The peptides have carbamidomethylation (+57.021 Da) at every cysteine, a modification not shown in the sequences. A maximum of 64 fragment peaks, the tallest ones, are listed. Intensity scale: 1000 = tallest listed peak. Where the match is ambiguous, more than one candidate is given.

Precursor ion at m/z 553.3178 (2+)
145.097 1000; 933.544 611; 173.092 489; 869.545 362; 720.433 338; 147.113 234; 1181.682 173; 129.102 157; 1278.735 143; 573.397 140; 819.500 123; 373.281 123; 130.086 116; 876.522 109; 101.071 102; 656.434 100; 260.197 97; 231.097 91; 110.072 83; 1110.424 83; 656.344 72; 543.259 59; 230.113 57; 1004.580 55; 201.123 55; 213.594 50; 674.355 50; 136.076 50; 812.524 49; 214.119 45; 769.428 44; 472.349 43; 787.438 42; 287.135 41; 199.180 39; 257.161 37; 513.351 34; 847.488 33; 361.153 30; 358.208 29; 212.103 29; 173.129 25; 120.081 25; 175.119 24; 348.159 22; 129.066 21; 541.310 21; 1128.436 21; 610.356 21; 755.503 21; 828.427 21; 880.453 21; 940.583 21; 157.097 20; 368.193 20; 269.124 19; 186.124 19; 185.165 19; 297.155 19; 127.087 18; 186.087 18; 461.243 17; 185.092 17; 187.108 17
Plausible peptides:
* TAGGVM(ox)TVLIK 0.99
Elemental formula: C48H88N12O15S; Matched intensity: 78%; Bond coverage: 10 of 10; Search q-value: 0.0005; Protein match: Heat shock cognate 71 kDa protein (HSPA8, P11142); Precursor neutral mass: 1104.621 Da; Peptide ends: one end was not made by the enzyme
Assigned peaks: 101.071 [int AG-CO]; 129.066 [int AG]; 129.102 [y1-H2O+]; 130.086 [y1-NH3+]; 145.097 [a2+]; 147.113 [y1+]; 157.097 [int GV]; 173.092 [b2+]; 173.129 [int TV-CO]; 186.087 [int AGG]; 201.123 [int TV]; 212.103 [b3-H2O+]; 214.119 [int GGV]; 230.113 [b3+]; 260.197 [y2+]; 269.124 [b4-H2O+]; 287.135 [b4+]; 348.159 [int VM(ox)T]; 361.153 [int GGVM(ox)]; 368.193 [b5-H2O+]; 373.281 [y3+]; 461.243 [int M(ox)TVL]; 472.349 [y4+]; 573.397 [y5+]; 656.434 [y6-CH4SO+]; 720.433 [y6+]; 755.503 [y7-CH4SO+]; 812.524 [y8-CH4SO+]; 819.500 [y7+]; 828.427 [b9-H2O+]; 869.545 [y9-CH4SO+]; 876.522 [y8+]; 933.544 [y9+]; 940.583 [y10-CH4SO+]; 1004.580 [y10+]

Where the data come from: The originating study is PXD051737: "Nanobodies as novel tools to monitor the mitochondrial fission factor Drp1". Biological source: Homo sapiens. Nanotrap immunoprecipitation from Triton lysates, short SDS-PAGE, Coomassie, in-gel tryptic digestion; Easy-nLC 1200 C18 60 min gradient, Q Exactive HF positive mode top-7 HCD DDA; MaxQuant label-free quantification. Recorded for this sample: strain: U2OS; material: cell lysate pull-down (bound fraction); extract: nanotrap immunoprecipitation. Proteins were proteolysed with trypsin. Instrument of acquisition: Q Exactive HF. The peak lists were processed by MaxQuant, which moves fragments of known charge to their 1+ m/z.